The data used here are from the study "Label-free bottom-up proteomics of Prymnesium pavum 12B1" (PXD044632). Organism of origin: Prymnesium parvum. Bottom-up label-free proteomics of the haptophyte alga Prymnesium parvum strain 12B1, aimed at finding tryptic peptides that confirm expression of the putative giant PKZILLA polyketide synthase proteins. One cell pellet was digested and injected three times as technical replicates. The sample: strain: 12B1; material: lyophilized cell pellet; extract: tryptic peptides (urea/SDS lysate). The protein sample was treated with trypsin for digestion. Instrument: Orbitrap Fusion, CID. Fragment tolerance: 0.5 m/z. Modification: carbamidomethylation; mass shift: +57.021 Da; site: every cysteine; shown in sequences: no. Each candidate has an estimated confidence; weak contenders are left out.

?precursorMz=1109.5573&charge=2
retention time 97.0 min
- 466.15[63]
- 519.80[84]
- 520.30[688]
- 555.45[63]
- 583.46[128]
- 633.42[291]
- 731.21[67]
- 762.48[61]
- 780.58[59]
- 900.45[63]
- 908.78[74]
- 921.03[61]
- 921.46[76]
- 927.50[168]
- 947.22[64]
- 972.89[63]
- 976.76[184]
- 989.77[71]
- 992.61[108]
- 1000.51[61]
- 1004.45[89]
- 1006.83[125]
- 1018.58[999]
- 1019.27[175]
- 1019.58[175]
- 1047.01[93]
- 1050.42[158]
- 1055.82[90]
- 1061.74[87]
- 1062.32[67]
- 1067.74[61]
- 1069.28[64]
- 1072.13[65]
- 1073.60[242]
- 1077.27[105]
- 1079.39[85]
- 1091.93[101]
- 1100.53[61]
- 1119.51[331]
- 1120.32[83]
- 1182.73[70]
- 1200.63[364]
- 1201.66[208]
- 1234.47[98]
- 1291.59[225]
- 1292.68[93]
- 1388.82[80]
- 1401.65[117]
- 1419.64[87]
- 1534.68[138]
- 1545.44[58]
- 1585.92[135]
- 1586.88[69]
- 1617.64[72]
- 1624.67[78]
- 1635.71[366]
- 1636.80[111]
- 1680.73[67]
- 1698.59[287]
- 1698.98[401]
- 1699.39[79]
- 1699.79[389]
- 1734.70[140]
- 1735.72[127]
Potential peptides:
- LASLVVTDQGDTPCQLPTFR (99%)
Mods: only the fixed ones | Theoretical neutral mass: 2217.1100 Da | Error: -4.5 ppm | Source protein: Uncharacterized protein (AB1Y20_014448, A0AB34IGT1) | Taxon: Prymnesium parvum | Observed mass: 2217.100 Da
Peak labels: b5-H2O at 466.15 | y4 at 520.30 | a6 at 555.45 | b6 at 583.46 | y5 at 633.42 | y7 at 921.46 | b9 at 927.50 | y8-H2O at 1000.51 | y8 at 1018.58 | parent-H2O++ at 1100.53 | y9 at 1119.51 | y9 isotope at 1120.32 | b12-H2O at 1182.73 | b12 at 1200.63 | b12 isotope at 1201.66 | y10 at 1234.47 | y11 at 1291.59 | y11 isotope at 1292.68 | y12-H2O at 1401.65 | y12 at 1419.64 | y13 at 1534.68 | y14-H2O at 1617.64 | y14 at 1635.71 | y14 isotope at 1636.80 | b16-H2O at 1680.73 | b16 at 1698.98 | y15 at 1734.70 | y15 isotope at 1735.72